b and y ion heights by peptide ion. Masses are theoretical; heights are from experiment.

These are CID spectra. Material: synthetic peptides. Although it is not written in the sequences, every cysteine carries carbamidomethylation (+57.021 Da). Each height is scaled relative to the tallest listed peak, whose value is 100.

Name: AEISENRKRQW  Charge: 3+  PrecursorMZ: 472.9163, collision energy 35
201.087	9	b2
444.252	4	y6(2+)
464.746	3	b8(2+)
508.773	3	y7(2+)
552.289	36	y8(2+)
608.831	100	y9(2+)
673.352	4	y10(2+)

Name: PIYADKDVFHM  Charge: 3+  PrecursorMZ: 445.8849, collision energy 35
150.058	5	y1
211.144	19	b2
287.117	4	y2
324.644	2	y5(2+)
344.687	1	b6(2+)
374.207	4	b3
388.692	10	y6(2+)
402.200	11	b7(2+)
434.186	18	y3
446.205	1	y7(2+)
481.724	8	y8(2+)
525.269	2	b9(2+)
533.254	7	y4
560.271	11	b5
563.255	100	y9(2+)
593.798	10	b10(2+)
619.797	26	y10(2+)
648.281	16	y5
688.366	3	b6
776.376	2	y6

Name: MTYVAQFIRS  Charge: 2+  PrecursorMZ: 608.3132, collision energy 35
233.095	8	b2
262.151	30	y2
375.235	18	y3
396.159	13	b3
492.269	26	y8(2+)
495.227	24	b4
522.303	30	y4
542.793	7	y9(2+)
555.792	100	b9(2+)
566.264	15	b5
650.362	38	y5
694.323	13	b6
721.399	86	y6
820.468	30	y7
841.391	11	b7
954.475	24	b8
983.531	34	y8
1084.579	6	y9

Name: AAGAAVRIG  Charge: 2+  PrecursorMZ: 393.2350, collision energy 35
143.081	21	b2
189.123	12	y2
200.103	14	b3
258.169	1	y5(2+)
271.140	52	b4
299.177	9	b7(2+)
322.198	29	y7(2+)
342.177	68	b5
345.224	37	y3
355.719	43	b8(2+)
357.716	9	y8(2+)
441.246	30	b6
444.293	83	y4
515.330	100	y5
586.367	13	y6
597.347	26	b7
643.389	91	y7
714.426	2	y8

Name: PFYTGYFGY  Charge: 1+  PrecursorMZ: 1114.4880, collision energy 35
386.171	6	y3
408.192	11	b3
509.239	11	b4
549.234	5	y4
566.261	49	b5
606.256	4	y5
707.304	28	y6
729.324	73	b6
870.367	5	y7
876.393	63	b7
933.414	100	b8